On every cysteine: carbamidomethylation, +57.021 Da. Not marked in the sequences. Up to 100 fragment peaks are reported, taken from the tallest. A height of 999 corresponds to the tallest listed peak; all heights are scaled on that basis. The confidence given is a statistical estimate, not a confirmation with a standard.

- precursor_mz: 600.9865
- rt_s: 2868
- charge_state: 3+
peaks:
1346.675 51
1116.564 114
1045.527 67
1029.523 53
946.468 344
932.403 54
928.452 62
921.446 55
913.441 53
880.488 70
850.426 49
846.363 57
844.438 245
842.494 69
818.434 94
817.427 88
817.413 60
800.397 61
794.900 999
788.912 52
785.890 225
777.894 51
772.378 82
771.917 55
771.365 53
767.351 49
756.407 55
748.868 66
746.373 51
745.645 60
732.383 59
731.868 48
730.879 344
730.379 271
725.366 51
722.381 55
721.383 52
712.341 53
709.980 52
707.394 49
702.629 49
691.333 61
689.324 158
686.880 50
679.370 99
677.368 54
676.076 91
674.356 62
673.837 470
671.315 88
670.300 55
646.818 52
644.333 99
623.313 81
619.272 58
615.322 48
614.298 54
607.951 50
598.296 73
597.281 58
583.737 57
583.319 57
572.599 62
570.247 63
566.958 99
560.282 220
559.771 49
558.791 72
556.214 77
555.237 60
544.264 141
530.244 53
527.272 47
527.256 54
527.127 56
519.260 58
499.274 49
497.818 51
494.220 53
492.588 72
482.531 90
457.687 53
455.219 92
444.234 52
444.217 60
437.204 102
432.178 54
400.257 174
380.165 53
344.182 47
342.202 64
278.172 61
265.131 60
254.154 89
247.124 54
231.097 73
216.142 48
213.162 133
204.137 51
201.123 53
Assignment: LVEITEAVEKECPVGK
Match confidence: 99%
Modified residues: only the fixed ones
Formula: C78H133N19O27S
Theoretical neutral mass: 1799.9339 Da
Bonds covered: 13 of 15
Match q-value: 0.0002
Residues whose order the peaks leave open: P13-V14, G15-K16
Ions assigned: y14^2 at 794.900 | y12^2 at 673.837 | y13^2 iso1 at 730.879 | y8 at 946.468 | y13^2 at 730.379 | y15^2 at 844.438 | y14-H2O^2 at 785.890 | y5 at 560.282 | y4 at 400.257 | y6 at 689.324 | b2 at 213.162 | y10 at 1116.564 | y7 at 817.427 | y6-H2O at 671.315 | y11^2 at 623.313 | TE internal at 231.097 | y10^2 at 558.791 | y9 at 1045.527 | b3 at 342.202 | y8-H2O at 928.452 | y7-NH3 at 800.397 | b7 at 756.407 | y11-H2O^2 at 614.298 | y13-H2O^2 at 721.383 | y2 at 204.137 | y12 at 1346.675 | EIT internal at 344.182

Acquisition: The sample comes from Adineta vaga. The sample: material: whole animal soluble protein extract. Enzymatic digestion was performed using trypsin. Recorded on timsTOF Pro.